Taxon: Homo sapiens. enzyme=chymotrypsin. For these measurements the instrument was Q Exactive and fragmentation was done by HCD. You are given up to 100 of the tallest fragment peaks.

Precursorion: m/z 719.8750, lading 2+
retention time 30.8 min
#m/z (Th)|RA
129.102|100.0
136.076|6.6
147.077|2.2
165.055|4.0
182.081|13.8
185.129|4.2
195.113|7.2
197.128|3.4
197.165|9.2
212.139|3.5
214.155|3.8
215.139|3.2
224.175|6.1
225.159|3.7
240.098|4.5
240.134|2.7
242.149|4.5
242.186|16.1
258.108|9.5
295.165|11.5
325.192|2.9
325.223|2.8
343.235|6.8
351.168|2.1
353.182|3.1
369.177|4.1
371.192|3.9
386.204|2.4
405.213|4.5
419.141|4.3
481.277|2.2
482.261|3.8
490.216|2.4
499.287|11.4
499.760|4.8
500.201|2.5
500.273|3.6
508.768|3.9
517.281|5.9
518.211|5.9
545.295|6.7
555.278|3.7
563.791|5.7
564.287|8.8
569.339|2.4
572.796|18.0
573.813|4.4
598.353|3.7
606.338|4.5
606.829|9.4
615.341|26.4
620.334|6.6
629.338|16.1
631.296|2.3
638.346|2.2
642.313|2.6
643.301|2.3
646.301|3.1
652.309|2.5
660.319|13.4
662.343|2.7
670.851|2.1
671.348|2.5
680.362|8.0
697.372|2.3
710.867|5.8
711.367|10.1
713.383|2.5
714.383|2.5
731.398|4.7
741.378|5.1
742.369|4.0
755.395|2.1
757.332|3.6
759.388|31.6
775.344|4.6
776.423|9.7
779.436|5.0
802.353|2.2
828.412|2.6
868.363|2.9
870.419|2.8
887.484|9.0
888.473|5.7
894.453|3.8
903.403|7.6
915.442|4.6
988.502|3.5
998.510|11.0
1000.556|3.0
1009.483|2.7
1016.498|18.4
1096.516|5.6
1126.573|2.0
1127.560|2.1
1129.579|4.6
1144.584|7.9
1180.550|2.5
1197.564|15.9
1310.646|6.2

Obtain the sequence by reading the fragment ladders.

The uncharged mass of the precursor at m/z 719.8750 (2+) is 1437.735 Da.

y series, read from the C-terminus, beginning at water plus a proton (19.018):
y1 182.081: +163.063 = Y
y2 295.165: +113.084 = L/I
y? 680.362: +385.197 = a gap, not read here
y? 779.436: +99.074 = V
y? 894.453: +115.017 = D
y? 1009.483: +115.030 = D
y? 1096.516: +87.033 = S
y? 1197.564: +101.048 = T
y? 1310.646: +113.082 = L/I
Beyond the last y ion, up to the whole peptide (MH+): 128.10 = K

The b-ion series, read from the N-terminus, with a start of 1.007 (one proton):
b2 242.186: +241.179 = a mass that would fit K + L/I
b3 343.235: +101.049 = T
b5 545.295: +202.060 = a mass that would fit A + M, or D + S
b6 660.319: +115.024 = D
b7 759.388: +99.069 = V
b8 887.484: +128.096 = K
b10 1144.584: +257.100 = a mass that would fit A + W, or C(+57.02) + P, or E + Q
The whole peptide (MH+ - H2O) lies 276.15 above the last b ion, matching a mass that would fit L/I + Y

Together the steps give KLTSDDVK<gap 257.100>LY, with each open stretch written as its mass. I and L are not distinguished.

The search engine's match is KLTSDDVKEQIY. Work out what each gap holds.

The gap of 257.100 is EQ, calculated 257.101.
Calculated mass 1437.735 Da; observed 1437.735 Da.

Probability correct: 0.99
Ions assigned:
136.076: Y immonium
182.081: y1+
197.128: internal-LT-H2O
214.155: internal-QI-CO
215.139: internal-LT
224.175: b2-H2O+
225.159: b2-NH3+
240.098: internal-EQ-H2O
242.149: internal-QI
242.186: b2+
258.108: internal-EQ
295.165: y2+
325.223: b3-H2O+
343.235: b3+
371.192: b7-H2O++
386.204: internal-KEQ
405.213: y3-H2O+
419.141: internal-TSDD
499.287: internal-KEQI
499.760: b9-H2O++
508.768: b9++
545.295: b5+
563.791: b10-H2O++
564.287: b10-NH3++
572.796: b10++
620.334: b11-H2O++
629.338: b11++
642.313: b6-H2O+
660.319: b6+
680.362: y5+
710.867: precursor-H2O++
711.367: precursor-NH3++
731.398: a7+
741.378: b7-H2O+
742.369: b7-NH3+
759.388: b7+
779.436: y6+
887.484: b8+
894.453: y7+
998.510: b9-H2O+
1009.483: y8+
1096.516: y9+
1126.573: b10-H2O+
1127.560: b10-NH3+
1144.584: b10+
1197.564: y10+
1310.646: y11+